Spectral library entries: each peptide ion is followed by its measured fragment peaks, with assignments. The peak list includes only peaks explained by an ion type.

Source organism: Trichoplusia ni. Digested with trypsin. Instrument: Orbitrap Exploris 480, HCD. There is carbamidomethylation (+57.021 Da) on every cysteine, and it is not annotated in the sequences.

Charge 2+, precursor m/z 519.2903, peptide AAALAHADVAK
* 129.103,"422" "y1-18"
* 130.087,"272" "y1-17"
* 143.083,"892" "b2"
* 147.114,"510" "y1"
* 157.135,"201" "int AL-28"
* 185.130,"172" "int AL"
* 201.125,"165" "y2-17"
* 209.105,"127" "int AH"
* 214.120,"1000" "b3"
* 218.151,"165" "y2"
* 256.168,"111" "int AAL"
* 259.150,"83" "b6-18(2+)"
* 299.210,"87" "y3-18"
* 317.221,"153" "y3"
* 320.678,"207" "y6(2+)"
* 324.134,"151" "int HAD"
* 327.204,"101" "b4"
* 356.196,"158" "y7(2+)"
* 395.170,"213" "int AHAD"
* 412.741,"114" "y8(2+)"
* 423.203,"136" "int HADV"
* 448.257,"303" "y9(2+)"
* 483.775,"288" "y10(2+)"
* 503.286,"351" "y5"
* 535.304,"217" "b6"
* 640.348,"663" "y6"
* 711.384,"942" "y7"
* 721.367,"360" "b8"
* 820.440,"144" "b9"
* 824.472,"219" "y8"
* 895.506,"261" "y9"
Match probability: 99%

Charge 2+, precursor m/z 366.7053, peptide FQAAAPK
* 120.082,"1000" "Imm-F"
* 129.103,"67" "y1-18"
* 130.087,"22" "y1-17"
* 143.083,"25" "int AA"
* 147.114,"58" "y1"
* 169.098,"22" "int AP"
* 214.120,"13" "int AAA"
* 226.157,"78" "y2-18"
* 244.167,"486" "y2"
* 248.141,"12" "a2"
* 259.110,"54" "b2-17"
* 271.142,"23" "int QAA"
* 276.136,"81" "b2"
* 297.194,"11" "y3-18"
* 315.205,"87" "y3"
* 342.179,"21" "int QAAA"
* 347.175,"21" "b3"
* 386.242,"43" "y4"
* 457.280,"261" "y5"
* 568.313,"150" "y6-17"
* 585.340,"85" "y6"
Match probability: 99%

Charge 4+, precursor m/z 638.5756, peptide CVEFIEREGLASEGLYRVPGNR
* 120.082,"53" "Imm-F"
* 133.044,"131" "a1"
* 136.077,"76" "Imm-Y"
* 175.121,"43" "y1"
* 232.113,"633" "a2"
* 260.108,"148" "b2"
* 289.165,"28" "y2"
* 389.152,"34" "b3"
* 443.239,"49" "y4"
* 516.296,"83" "y9(2+)"
* 591.988,"49" "y16(3+)"
* 592.324,"62" "y16(3+) M+1"
* 624.335,"39" "y11(2+)"
* 634.074,"28" "precursor-18(4+)"
* 634.328,"60" "precursor-17(4+)"
* 634.578,"60" "precursor-17(4+) M+1"
* 635.002,"90" "y17(3+)"
* 659.853,"57" "y12(2+)"
* 672.697,"176" "y18(3+)"
* 721.720,"323" "y19(3+)"
* 744.908,"36" "y14(2+)"
* 745.406,"51" "y14(2+) M+1"
* 764.735,"1000" "y20(3+)"
* 797.755,"137" "y21(3+)"
* 809.425,"27" "y15(2+)"
* 809.927,"30" "y15(2+) M+1"
* 844.447,"20" "y7-17"
* 845.444,"21" "y7-17 M+1"
* 943.487,"34" "y17-17(2+)"
Match probability: 99%

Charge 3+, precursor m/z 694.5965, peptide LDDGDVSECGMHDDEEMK
* 129.103,"472" "y1-18"
* 130.087,"269" "y1-17"
* 133.044,"154" "Imm-C(cam)"
* 147.114,"644" "y1"
* 173.057,"133" "int DG"
* 187.109,"150" "int VS"
* 201.124,"967" "a2"
* 229.119,"838" "b2"
* 231.063,"230" "int DD"
* 278.155,"716" "y2"
* 288.084,"927" "int DDG"
* 344.148,"162" "b3"
* 359.159,"176" "int GDVS"
* 387.153,"109" "int DGDV"
* 389.188,"87" "y3-18"
* 403.112,"564" "int DDGD"
* 407.199,"152" "y3"
* 516.198,"110" "b5"
* 536.243,"232" "y4"
* 626.224,"346" "y10(2+)"
* 651.270,"203" "y5"
* 690.751,"135" "y11(2+)"
* 734.269,"1000" "y12(2+)"
* 766.294,"354" "y6"
* 783.799,"471" "y13(2+)"
* 841.313,"110" "y14(2+)"
* 869.829,"196" "y15(2+)"
* 870.328,"304" "y15(2+) M+1"
* 903.358,"680" "y7"
* 927.338,"350" "y16(2+)"
* 984.856,"350" "y17(2+)"
* 1034.400,"117" "y8"
* 1091.420,"564" "y9"
* 1234.426,"164" "y10-17"
* 1251.447,"382" "y10"
* 1362.486,"159" "y11-18"
* 1380.503,"285" "y11"
* 1449.514,"101" "y12-18"
* 1467.526,"747" "y12"
Match probability: 99%

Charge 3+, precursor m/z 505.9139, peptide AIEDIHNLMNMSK
* 129.103,"128" "y1-18"
* 130.087,"82" "y1-17"
* 147.114,"135" "y1"
* 157.135,"1000" "a2"
* 185.130,"136" "b2"
* 215.141,"26" "int IE-28"
* 216.136,"57" "y2-18"
* 217.084,"22" "int ED-28"
* 223.157,"15" "int IH-28"
* 227.068,"26" "int ED-18"
* 228.136,"23" "int NL"
* 234.146,"199" "y2"
* 243.136,"16" "int IE"
* 245.078,"110" "int ED"
* 246.092,"39" "int MN"
* 251.152,"48" "int IH"
* 252.111,"41" "int HN"
* 333.125,"17" "int NMS"
* 358.164,"28" "int IED"
* 359.177,"23" "int NLM"
* 365.190,"92" "y3"
* 462.204,"29" "y4-17"
* 479.231,"82" "y4"
* 487.734,"229" "y8(2+)"
* 495.222,"64" "int EDIH"
* 544.276,"59" "y9(2+)"
* 593.251,"17" "y5-17"
* 601.791,"39" "y10(2+)"
* 610.273,"126" "y5"
* 657.307,"115" "y11-18(2+)"
* 666.312,"134" "y11(2+)"
* 723.358,"136" "y6"
* 820.380,"33" "y7-17"
* 837.400,"241" "y7"
* 957.430,"19" "y8-17"
* 974.462,"152" "y8"
* 1087.540,"14" "y9"
Match probability: 99%